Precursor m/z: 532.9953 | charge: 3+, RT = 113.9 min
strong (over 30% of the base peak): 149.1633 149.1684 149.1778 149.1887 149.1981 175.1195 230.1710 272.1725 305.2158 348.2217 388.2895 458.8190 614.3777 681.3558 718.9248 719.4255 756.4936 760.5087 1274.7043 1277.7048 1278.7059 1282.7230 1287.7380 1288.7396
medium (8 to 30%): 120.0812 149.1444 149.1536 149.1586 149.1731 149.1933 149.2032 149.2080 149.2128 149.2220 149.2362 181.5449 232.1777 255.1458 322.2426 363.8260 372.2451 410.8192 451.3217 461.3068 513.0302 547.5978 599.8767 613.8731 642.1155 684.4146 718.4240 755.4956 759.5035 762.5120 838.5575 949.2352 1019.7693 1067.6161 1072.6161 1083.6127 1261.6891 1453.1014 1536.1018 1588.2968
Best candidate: [TMTpro]-GGFDIK[TMTpro]VPR (fairly confident, 95%)
Elemental formula: C61[13C]14H123N15[15N]4O18; Calculated monoisotopic mass: 1595.9645 Da; Intensity explained: 21%; Backbone bonds with an ion: 4 of 8; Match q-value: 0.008; Species: Mus musculus; Neutral mass: 1595.964 Da; Order not shown by the fragments: G1-D4, I5-K6
Annotation: 681.3558 [b4]; 272.1725 [y2]; 305.2158 [tag ion]; 458.8190 [y5(2+)]; 175.1195 [y1]; 614.3777 [b6(2+) 13C]; 613.8731 [b6(2+)]; 255.1458 [y2-17]; 120.0812 [imm. F]

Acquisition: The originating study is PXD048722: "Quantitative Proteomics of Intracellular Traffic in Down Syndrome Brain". Source species: Mus musculus. The study asks whether chronic fluoxetine treatment in young adulthood changes the synaptic proteome of the cerebral cortex in the Ts65Dn Down syndrome mouse model compared with euploid littermates. Male trisomic and euploid mice received fluoxetine or water from 28 to 88 days of age (4 per group), and synaptic fractions were compared by multiplexed quantitative proteomics. The sample: strain: Ts65Dn x B6C3F1 offspring; material: cerebral cortex synaptic fraction; extract: Triton-insoluble synaptic fraction. Peptides were generated by digestion with trypsin. MS used: Orbitrap Fusion.